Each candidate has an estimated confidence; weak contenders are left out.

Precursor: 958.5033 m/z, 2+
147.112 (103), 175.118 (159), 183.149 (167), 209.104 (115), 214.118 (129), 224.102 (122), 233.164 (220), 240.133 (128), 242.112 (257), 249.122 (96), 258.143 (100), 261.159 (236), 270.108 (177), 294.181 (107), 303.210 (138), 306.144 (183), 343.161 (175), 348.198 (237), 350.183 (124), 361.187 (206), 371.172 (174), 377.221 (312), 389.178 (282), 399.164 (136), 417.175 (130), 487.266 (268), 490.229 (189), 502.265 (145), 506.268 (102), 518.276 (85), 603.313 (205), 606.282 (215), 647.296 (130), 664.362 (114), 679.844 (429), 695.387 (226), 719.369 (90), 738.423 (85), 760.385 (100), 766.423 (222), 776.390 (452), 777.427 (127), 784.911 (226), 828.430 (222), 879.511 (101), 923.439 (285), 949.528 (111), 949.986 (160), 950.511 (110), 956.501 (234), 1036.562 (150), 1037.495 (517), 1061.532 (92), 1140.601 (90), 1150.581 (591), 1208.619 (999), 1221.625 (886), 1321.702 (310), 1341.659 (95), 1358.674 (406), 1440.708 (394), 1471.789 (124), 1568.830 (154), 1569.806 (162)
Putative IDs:
* LFSPLHALNFGIGGDTTR	0.99
PTMs: none | Elemental formula: C87H134N24O25 | Precursor error: -1.6 ppm | Intensity explained: 48% | From protein: Platelet-activating factor acetylhydrolase IB subunit alpha2 (PAFAH1B2, P68402) | Protein positions: 62-79 | Organism: Homo sapiens | Observed mass: 1914.992 Da | Termini: one end was not made by the enzyme
Peak identities:
175.118,y_1
209.104,internal HA
233.164,a_2
261.159,b_2
343.161,internal IGGD
348.198,b_3
377.221,y_3
606.282,y_6
679.844,y_13++
695.387,b_6
719.369,y_7
766.423,b_7
776.390,y_8
784.911,y_15++
828.430,y_16++
879.511,b_8
949.986,precursor-NH3++
1037.495,y_10
1140.601,b_10
1150.581,y_11
1221.625,y_12
1341.659,y_13-NH3
1358.674,y_13
1471.789,y_14
1568.830,y_15

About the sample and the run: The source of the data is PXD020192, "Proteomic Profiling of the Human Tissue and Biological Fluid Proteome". The sample was obtained from Homo sapiens. The sample: material: medulla oblongata; clinical group: normal. The proteins had been digested by trypsin. The spectra come from Q Exactive HF, and fragmentation was by HCD.